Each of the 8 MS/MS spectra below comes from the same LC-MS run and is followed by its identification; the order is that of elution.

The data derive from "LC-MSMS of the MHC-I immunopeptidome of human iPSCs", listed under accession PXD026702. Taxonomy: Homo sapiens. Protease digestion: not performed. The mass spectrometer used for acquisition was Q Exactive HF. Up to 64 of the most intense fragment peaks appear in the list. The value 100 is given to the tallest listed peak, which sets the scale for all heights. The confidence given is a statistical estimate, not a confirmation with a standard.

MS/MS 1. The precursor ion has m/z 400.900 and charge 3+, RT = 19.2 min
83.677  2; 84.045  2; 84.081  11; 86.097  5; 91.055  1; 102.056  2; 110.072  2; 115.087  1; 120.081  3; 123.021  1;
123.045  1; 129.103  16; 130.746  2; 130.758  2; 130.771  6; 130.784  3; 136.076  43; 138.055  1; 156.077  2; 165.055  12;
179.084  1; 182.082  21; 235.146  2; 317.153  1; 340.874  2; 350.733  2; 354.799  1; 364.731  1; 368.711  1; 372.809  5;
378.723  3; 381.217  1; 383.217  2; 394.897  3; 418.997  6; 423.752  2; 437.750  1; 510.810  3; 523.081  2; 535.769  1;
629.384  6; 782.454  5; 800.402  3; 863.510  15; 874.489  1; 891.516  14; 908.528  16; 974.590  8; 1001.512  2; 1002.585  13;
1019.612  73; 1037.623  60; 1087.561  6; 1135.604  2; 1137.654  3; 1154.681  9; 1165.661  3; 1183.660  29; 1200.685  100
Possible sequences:
1) RKTSRVYKY	0.95
Monoisotopic mass: 1199.6775 Da; Share of listed intensity explained: 53%; Measured neutral mass: 1199.678 Da
Matched peaks:
* 84.08 = K-NH3 immonium
* 136.08 = Y immonium
* 182.08 = y1
* 364.73 = b6 2+
* 394.90 = p-H2O 3+
* 437.75 = b7-NH3 2+
* 629.38 = b5
* 874.49 = b7-NH3
* 891.52 = b7
* 1002.59 = b8-NH3
* 1019.61 = b8
* 1200.69 = p

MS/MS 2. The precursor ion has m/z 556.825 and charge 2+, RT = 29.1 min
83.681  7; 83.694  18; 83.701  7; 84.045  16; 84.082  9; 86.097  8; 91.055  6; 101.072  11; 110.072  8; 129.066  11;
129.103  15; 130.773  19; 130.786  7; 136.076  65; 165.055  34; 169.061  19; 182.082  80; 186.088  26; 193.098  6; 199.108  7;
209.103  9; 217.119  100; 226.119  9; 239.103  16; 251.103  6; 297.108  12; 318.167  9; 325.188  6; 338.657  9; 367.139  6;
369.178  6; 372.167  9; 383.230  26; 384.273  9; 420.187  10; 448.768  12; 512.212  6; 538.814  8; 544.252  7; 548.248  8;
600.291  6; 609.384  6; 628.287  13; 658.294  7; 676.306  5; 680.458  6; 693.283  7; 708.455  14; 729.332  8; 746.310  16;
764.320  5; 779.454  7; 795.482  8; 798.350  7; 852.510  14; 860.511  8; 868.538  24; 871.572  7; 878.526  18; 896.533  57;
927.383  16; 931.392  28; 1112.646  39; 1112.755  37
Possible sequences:
1) RKVPQVSTPT	0.99
Monoisotopic mass: 1111.6350 Da; Share of listed intensity explained: 34%; Measured neutral mass: 1111.635 Da
Matched peaks:
* 84.05 = Q-NH3 immonium
* 84.08 = K-NH3 immonium
* 101.07 = Q immonium
* 199.11 = y2-H2O
* 217.12 = y2
* 318.17 = y3
* 325.19 = VPQ internal
* 384.27 = b3
* 448.77 = b8 2+
* 609.38 = b5
* 680.46 = a6
* 708.46 = b6
* 795.48 = b7
* 868.54 = a8
* 878.53 = b8-H2O
* 896.53 = b8
* 1112.65 = p
Probable co-eluting peptide: GQYAHATSDY [z=2] - y1 182.08, b2 186.09, y2 297.11, b4 420.19, b6 628.29, y6 693.28, b7 729.33, y7 764.32, y8 927.38, b9 931.39

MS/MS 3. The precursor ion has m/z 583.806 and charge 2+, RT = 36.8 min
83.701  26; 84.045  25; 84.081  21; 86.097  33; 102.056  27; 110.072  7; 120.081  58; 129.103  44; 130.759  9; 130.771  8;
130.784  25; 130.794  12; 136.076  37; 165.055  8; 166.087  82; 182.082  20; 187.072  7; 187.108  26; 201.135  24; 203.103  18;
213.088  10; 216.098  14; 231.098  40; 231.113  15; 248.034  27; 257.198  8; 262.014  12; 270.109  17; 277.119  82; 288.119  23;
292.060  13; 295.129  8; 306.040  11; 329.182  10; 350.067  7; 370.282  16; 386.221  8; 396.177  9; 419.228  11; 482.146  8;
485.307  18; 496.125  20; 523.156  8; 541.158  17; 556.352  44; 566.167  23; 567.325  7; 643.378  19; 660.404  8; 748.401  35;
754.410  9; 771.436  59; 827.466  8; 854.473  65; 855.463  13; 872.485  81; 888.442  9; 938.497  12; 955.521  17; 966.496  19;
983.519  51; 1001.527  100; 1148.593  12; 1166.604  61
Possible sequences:
1) KKIDASQTEF	0.99
Monoisotopic mass: 1165.5979 Da; Share of listed intensity explained: 60%; Measured neutral mass: 1165.597 Da
Matched peaks:
* 84.05 = E-H2O immonium
* 84.08 = K-NH3 immonium
* 86.10 = L/I immonium
* 102.06 = E immonium
* 120.08 = F immonium
* 166.09 = y1
* 187.07 = DA internal
* 203.10 = TE-CO internal
* 213.09 = TE-H2O internal
* 216.10 = SQ internal
* 231.10 = TE internal
* 257.20 = b2
* 277.12 = y2-H2O
* 295.13 = y2
* 370.28 = b3
* 386.22 = b7 2+
* 396.18 = y3
* 485.31 = b4
* 643.38 = b6
* 754.41 = b7-NH3
* 771.44 = b7
* 854.47 = b8-H2O
* 855.46 = b8-NH3
* 872.49 = b8
* 983.52 = b9-H2O
* 1001.53 = b9
* 1166.60 = p

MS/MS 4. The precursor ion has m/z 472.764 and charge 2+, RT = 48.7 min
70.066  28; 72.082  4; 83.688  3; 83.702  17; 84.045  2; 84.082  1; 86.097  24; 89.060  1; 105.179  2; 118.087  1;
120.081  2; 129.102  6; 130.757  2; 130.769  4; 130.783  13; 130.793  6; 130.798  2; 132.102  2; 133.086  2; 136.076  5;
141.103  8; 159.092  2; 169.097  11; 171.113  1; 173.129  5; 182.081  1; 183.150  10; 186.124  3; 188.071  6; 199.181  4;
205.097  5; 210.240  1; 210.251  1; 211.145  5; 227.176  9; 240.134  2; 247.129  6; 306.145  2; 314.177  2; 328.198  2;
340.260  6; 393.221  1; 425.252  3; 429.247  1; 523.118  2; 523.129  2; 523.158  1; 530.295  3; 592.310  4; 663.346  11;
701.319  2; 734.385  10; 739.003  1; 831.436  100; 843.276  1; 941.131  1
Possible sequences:
1) LPAAGKTTW	0.99
Monoisotopic mass: 943.5127 Da; Share of listed intensity explained: 64%; Measured neutral mass: 943.513 Da
Matched peaks:
* 70.07 = P immonium
* 84.08 = K-NH3 immonium
* 86.10 = L/I immonium
* 141.10 = PA-CO internal
* 159.09 = W immonium
* 169.10 = PA internal
* 183.15 = a2
* 186.12 = GK internal
* 205.10 = y1
* 211.15 = b2
* 240.13 = PAA internal
* 306.15 = y2
* 328.20 = AAGK internal
* 425.25 = PAAGK internal
* 592.31 = y5
* 663.35 = y6
* 734.39 = y7
* 831.44 = y8

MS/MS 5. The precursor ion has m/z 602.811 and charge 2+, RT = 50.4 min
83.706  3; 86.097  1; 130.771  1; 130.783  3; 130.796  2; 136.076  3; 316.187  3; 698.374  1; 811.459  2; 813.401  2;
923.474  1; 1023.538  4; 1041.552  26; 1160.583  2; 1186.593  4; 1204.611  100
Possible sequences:
1) YTERAVFRY	0.90
Monoisotopic mass: 1203.6037 Da; Share of listed intensity explained: 86%; Measured neutral mass: 1203.607 Da
Matched peaks:
* 136.08 = Y immonium
* 811.46 = y6
* 923.47 = y7-NH3
* 1023.54 = b8
* 1041.55 = y8
* 1204.61 = p

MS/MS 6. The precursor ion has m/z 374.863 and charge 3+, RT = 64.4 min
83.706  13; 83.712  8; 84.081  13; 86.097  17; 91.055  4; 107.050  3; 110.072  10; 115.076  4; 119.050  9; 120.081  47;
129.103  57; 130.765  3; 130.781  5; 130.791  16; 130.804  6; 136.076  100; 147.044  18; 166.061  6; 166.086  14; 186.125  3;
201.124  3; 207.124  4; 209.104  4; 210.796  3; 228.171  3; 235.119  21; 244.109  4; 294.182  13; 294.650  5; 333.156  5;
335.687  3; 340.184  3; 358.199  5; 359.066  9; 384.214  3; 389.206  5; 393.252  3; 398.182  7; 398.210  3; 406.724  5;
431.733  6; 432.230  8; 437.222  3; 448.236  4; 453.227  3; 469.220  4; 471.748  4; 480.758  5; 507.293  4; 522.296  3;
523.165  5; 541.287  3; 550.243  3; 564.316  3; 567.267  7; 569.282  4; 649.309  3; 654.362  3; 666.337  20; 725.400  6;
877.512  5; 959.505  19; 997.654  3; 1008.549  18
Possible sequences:
1) YPHAFNVKF	0.99
Monoisotopic mass: 1121.5658 Da; Share of listed intensity explained: 47%; Measured neutral mass: 1121.567 Da
Matched peaks:
* 84.08 = K-NH3 immonium
* 110.07 = H immonium
* 120.08 = F immonium
* 136.08 = Y immonium
* 166.09 = y1
* 294.18 = y2
* 333.16 = AFN internal
* 393.25 = y3
* 398.18 = b3
* 431.73 = y7 2+
* 453.23 = PHAF internal
* 469.22 = b4
* 471.75 = y8-NH3 2+
* 507.29 = y4
* 567.27 = PHAFN internal
* 654.36 = y5
* 666.34 = PHAFNV internal
* 725.40 = y6
* 959.51 = y8

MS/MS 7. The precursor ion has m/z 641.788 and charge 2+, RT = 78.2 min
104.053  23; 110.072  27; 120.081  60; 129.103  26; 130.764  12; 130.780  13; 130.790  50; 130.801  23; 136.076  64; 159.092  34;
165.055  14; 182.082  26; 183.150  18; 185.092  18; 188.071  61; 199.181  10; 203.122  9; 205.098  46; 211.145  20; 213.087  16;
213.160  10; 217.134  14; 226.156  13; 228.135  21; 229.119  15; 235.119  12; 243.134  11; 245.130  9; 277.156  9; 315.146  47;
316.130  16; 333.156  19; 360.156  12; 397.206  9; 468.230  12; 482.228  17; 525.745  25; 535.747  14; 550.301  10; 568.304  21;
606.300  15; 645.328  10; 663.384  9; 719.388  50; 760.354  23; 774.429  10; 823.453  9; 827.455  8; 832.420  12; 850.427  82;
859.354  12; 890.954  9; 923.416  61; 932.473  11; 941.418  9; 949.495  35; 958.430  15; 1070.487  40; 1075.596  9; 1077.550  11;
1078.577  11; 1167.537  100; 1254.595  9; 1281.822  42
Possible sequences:
1) DPFYDRFHW	0.99
Monoisotopic mass: 1281.5567 Da; Share of listed intensity explained: 36%; Measured neutral mass: 1281.561 Da
Matched peaks:
* 110.07 = H immonium
* 120.08 = F immonium
* 136.08 = Y immonium
* 159.09 = W immonium
* 185.09 = a2
* 205.10 = y1
* 213.09 = b2
* 360.16 = b3
* 535.75 = y7 2+
* 645.33 = y4
* 760.35 = y5
* 923.42 = y6
* 941.42 = b7
* 1070.49 = y7
* 1167.54 = y8

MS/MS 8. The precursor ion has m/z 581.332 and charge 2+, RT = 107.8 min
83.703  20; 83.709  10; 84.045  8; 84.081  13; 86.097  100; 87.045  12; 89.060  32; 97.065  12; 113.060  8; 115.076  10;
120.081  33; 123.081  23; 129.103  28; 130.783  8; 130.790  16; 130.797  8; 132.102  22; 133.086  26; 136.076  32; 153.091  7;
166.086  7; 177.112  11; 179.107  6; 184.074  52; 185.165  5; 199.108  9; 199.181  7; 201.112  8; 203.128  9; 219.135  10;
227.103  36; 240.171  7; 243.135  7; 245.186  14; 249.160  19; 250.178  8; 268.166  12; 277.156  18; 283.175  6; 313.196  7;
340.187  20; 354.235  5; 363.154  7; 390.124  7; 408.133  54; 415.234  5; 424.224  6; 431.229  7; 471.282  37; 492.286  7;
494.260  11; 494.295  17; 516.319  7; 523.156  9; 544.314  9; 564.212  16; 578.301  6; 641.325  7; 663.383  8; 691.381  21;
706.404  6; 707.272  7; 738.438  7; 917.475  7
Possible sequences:
1) YLFPGIPELL	0.99
Monoisotopic mass: 1160.6481 Da; Share of listed intensity explained: 39%; Measured neutral mass: 1160.649 Da
Matched peaks:
* 84.05 = E-H2O immonium
* 86.10 = L/I immonium
* 120.08 = F immonium
* 132.10 = y1
* 136.08 = Y immonium
* 245.19 = y2
* 249.16 = a2
* 268.17 = PGI internal
* 277.16 = b2
* 340.19 = IPE internal
* 415.23 = LFPG internal
* 424.22 = b3
* 471.28 = y4
* 494.26 = PGIPE internal
* 578.30 = b5
* 663.38 = a6
* 691.38 = b6
* 738.44 = y7
* 917.48 = b8